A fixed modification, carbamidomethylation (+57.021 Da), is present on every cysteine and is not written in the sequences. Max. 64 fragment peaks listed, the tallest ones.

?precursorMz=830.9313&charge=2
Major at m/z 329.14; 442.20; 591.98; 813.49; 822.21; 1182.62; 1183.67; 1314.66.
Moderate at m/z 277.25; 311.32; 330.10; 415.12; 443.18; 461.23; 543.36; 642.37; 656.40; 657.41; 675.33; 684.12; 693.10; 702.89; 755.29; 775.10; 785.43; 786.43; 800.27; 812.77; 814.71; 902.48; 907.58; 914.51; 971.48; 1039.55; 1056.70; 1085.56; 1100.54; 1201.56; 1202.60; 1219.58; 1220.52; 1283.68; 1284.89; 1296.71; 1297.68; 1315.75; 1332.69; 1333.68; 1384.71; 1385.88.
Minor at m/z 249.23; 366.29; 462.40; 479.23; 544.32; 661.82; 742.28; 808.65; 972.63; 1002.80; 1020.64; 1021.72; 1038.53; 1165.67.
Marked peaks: 249.23: a2; 277.25: b2; 329.14: y3; 442.20: y4; 443.18: y4 isotope; 461.23: b4-H2O; 462.40: b4-H2O isotope; 479.23: b4; 543.36: y5; 544.32: y5 isotope; 591.98: y11^2; 642.37: y12^2; 656.40: y6; 693.10: y13^2; 785.43: y7; 786.43: y7 isotope; 822.21: prec-H2O^2; 914.51: y8; 971.48: y9; 1085.56: y10; 1100.54: b10-H2O; 1165.67: y11-NH3; 1182.62: y11; 1183.67: y11 isotope; 1201.56: b11-H2O; 1202.60: b11-NH3; 1219.58: b11; 1220.52: b11 isotope; 1283.68: y12; 1314.66: b12-H2O; 1315.75: b12-H2O isotope; 1332.69: b12; 1333.68: b12 isotope; 1384.71: y13; 1385.88: y13 isotope
Leading candidate: IYTTPNGEELTLPGR (near certain)
Mods: none
Chemical formula: C73H117N19O25
Mass error: +0.8 ppm
Explained intensity: 74%
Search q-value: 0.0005
Protein match: Malate synthase G (glcB, A0A7V9Z887)
Position in protein: 319-333
Measured neutral mass: 1659.848 Da
Order not fixed by the main ion series: I1-Y2, P13-R15

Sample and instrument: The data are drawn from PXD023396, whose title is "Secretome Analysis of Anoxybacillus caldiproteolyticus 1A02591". Organism of origin: Thermaerobacillus caldiproteolyticus. Experimental condition: strain: 1A02591; material: culture supernatant (secretome); medium: casein medium (0.3% casein, 0.2% yeast extract, artificial seawater, pH 7.5); time: 12 h growth at 55°C; extract: TCA/acetone precipitated proteins, trypsin digest; genome: JAEILW000000000. The sample was digested using trypsin. Spectra were recorded on LTQ Orbitrap Elite using CID fragmentation. MS2 resolution: low (0.5 m/z tolerance).